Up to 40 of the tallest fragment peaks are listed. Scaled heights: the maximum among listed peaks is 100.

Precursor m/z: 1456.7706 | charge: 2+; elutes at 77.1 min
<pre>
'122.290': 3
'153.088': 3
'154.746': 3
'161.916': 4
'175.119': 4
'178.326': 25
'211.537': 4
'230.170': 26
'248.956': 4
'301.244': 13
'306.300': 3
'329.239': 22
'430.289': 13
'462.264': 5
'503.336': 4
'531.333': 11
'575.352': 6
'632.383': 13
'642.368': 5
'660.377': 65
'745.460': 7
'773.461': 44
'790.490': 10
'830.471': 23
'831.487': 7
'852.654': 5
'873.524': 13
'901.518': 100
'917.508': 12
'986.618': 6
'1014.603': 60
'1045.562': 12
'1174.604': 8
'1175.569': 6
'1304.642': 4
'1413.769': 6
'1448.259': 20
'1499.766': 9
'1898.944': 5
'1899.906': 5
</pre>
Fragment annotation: 901.518 b6, 660.377 b4, 1014.603 b7, 773.461 b5, 230.170 tag ion, 830.471 y8, 329.239 b1, 1448.259 prec-NH3^2, 301.244 a1, 873.524 a6, 632.383 a4, 430.289 b2, 917.508 y9, 1045.562 y10, 531.333 b3, 1499.766 y14, 1174.604 y11, 745.460 a5, 1413.769 b11, 575.352 y5, 642.368 b4-H2O, 462.264 y4, 1898.944 y18, 503.336 a3, 175.119 y1
Proposed peptide: (+229.16)-VTTEIQLPSQSPVEEQSPASLSSLR [99%]
Modifications: a TMT 6/10/11-plex tag on the N-terminus
Molecular formula: C122[13C]4H211N32[15N]O45
Calculated monoisotopic mass: 2911.5341 Da
Error: -2.6 ppm
Intensity explained: 85%
Cleavages seen: 15 of 24
Source protein: LIM domain only protein 7 (LMO7, Q8WWI1)
Order not shown by the fragments: P8-S11, P12-E14, P18-S20, S22-L24

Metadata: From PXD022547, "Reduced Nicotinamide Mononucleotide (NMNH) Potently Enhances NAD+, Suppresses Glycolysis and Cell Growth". Taxonomy: Homo sapiens. Proteins extracted in 8 M urea, reduced, alkylated, trypsin digested 14 h, TMT sixplex labelled, pooled, desalted, HPLC fractionated; nano-LC-MS/MS on Orbitrap Fusion Lumos in data-dependent acquisition. Sample conditions: material: cultured cells. Proteolysis was carried out with trypsin. Spectra from Orbitrap Fusion Lumos, fragmentation method HCD.